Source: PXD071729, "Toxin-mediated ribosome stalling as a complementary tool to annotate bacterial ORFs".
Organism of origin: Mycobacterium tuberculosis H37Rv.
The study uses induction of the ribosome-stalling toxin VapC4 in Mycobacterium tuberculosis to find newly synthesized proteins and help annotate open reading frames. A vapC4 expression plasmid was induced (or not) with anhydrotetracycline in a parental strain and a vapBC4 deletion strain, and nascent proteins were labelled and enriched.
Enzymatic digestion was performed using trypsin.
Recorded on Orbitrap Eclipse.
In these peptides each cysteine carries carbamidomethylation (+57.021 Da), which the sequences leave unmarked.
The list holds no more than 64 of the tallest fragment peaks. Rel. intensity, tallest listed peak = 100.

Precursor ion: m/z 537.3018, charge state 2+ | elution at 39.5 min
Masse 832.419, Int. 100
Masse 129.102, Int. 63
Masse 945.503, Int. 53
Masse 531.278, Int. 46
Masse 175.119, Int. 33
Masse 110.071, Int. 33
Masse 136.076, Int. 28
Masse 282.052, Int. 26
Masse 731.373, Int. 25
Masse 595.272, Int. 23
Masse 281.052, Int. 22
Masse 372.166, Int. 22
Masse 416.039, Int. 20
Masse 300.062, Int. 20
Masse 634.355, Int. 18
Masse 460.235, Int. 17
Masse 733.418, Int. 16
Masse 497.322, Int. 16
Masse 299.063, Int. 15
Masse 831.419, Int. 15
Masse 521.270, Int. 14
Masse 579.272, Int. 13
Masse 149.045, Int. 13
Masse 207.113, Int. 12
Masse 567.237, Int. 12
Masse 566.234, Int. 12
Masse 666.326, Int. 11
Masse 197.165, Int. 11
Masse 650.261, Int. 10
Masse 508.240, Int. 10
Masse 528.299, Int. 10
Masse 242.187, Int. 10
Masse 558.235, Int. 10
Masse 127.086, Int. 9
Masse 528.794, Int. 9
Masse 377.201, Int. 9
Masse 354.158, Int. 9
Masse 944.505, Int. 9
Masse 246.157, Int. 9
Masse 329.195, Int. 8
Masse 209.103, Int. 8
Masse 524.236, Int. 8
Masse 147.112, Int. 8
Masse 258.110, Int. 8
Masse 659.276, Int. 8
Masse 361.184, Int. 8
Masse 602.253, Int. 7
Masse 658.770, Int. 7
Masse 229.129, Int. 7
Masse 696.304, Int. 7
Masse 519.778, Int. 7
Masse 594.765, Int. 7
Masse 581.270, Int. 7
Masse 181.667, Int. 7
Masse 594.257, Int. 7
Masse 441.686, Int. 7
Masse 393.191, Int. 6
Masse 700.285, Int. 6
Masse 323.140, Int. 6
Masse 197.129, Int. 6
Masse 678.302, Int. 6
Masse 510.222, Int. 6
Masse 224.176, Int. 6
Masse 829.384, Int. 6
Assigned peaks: 832.419: y8, 945.503: y9, 175.119: y1, 731.373: y7, 528.299: prec-H2O++, 242.187: b2, 528.794: prec-NH3++, 258.110: internal AEG, 361.184: y3, 224.176: b2-H2O
Potential peptides:
* KLTAEGLGER (99%)
PTMs: none | Molecular formula: C45H80N14O16 | Calculated monoisotopic mass: 1072.5877 Da | Intensity explained: 27% | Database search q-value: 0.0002 | From protein: Probable methyltransferase/methylase (Rv0567, O53764) | Location: 213-222 | Protein's organism: Mycobacterium tuberculosis
Looks chimeric with: AYHAM[+15.9949]SSTHEANTMAMM[+15.9949]AR (4+), giving 246.157: y2, 372.166: b3, 393.191: y3, 524.236: y4, 595.272: y5